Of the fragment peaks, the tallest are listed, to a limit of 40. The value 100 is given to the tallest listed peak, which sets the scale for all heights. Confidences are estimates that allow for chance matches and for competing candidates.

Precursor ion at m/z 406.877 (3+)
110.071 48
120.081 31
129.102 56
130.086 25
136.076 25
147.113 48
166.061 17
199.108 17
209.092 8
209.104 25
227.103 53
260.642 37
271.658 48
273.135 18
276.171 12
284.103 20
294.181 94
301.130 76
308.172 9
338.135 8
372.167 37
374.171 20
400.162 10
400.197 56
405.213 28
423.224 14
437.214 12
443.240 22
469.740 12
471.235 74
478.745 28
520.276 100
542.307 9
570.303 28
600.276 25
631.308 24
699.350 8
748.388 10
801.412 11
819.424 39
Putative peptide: VYHAVEPEFK 99%
PTMs: none
Formula: C58H83N13O16
Monoisotopic mass: 1217.6081 Da
Precursor neutral mass: 1217.609 Da
Residues whose order the peaks leave open: V1-Y2
Fragment ions:
* 110.071 = H immonium
* 120.081 = F immonium
* 129.102 = y1-H2O
* 130.086 = y1-NH3
* 136.076 = Y immonium
* 147.113 = y1
* 199.108 = internal-EP-CO
* 209.092 = internal-EP-H2O
* 209.104 = internal-HA
* 227.103 = internal-EP
* 260.642 = y4²⁺
* 273.135 = internal-YH-CO
* 276.171 = y2-H2O
* 294.181 = y2
* 301.130 = internal-YH
* 308.172 = internal-HAV
* 372.167 = internal-YHA
* 374.171 = internal-PEF
* 400.197 = b3
* 405.213 = y3-H2O
* 423.224 = y3
* 437.214 = internal-HAVE
* 443.240 = a4
* 469.740 = y8-H2O²⁺
* 471.235 = b4
* 478.745 = y8²⁺
* 520.276 = y4
* 542.307 = a5
* 570.303 = b5
* 631.308 = y5-H2O
* 699.350 = b6
* 748.388 = y6
* 801.412 = y7-H2O
* 819.424 = y7

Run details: The peptides come from proteins digested with trypsin. Fragment spectra were generated by HCD and measured on Orbitrap Exploris 480.